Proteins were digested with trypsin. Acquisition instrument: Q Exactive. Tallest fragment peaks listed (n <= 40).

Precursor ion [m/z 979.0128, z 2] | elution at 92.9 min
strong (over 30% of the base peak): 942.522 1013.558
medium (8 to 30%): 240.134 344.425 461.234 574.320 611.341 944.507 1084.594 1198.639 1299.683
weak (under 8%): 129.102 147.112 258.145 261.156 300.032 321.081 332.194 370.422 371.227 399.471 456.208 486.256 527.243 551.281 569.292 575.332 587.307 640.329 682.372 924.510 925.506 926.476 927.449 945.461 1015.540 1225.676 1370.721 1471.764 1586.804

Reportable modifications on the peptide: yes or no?
No modification to report.

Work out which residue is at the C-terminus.
Lysine, i.e. K.

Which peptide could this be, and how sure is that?
ASVIDTATNAAPGTILEANK
Match probability: 0.99

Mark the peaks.
942.522 y9, 1013.558 y10, 240.134 b3-H2O, 574.320 y5, 1299.683 y13, 461.234 y4, 1084.594 y11, 1198.639 y12, 611.341 internal-PGTILE, 569.292 b6-H2O, 129.102 y1-H2O, 258.145 b3, 371.227 b4, 925.506 y9-NH3, 1586.804 y16, 1370.721 y14, 147.112 y1, 587.307 b6, 1471.764 y15, 640.329 b7-H2O, 332.194 y3, 924.510 y9-H2O, 927.449 b10-NH3, 261.156 y2, 486.256 b5

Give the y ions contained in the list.
y1, y2, y3, y4, y5, y9, y10, y11, y12, y13, y14, y15 and y16.

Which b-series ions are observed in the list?
b3, b4, b5 and b6.

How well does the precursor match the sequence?
Calc. m/z 979.0155, error -2.7 ppm.

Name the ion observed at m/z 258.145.
The signal at m/z 258.145 corresponds to b3, namely the first 3 residues (ASV), charge 1+.